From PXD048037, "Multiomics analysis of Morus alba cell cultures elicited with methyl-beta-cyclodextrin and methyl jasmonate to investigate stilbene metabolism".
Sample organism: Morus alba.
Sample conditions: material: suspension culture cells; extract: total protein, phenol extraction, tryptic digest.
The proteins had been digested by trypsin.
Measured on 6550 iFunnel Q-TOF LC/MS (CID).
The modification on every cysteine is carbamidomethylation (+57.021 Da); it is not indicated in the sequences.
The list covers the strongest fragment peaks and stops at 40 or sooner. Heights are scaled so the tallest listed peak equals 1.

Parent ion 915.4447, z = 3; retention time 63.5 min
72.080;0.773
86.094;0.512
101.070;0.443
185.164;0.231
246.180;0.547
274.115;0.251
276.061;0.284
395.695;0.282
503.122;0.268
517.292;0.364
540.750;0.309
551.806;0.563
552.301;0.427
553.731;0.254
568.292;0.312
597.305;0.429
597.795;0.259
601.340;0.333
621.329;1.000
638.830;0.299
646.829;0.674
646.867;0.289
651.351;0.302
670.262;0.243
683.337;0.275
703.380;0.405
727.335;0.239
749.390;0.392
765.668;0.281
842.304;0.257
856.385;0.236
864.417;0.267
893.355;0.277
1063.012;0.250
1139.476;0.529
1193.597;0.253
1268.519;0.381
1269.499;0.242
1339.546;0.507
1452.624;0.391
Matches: none found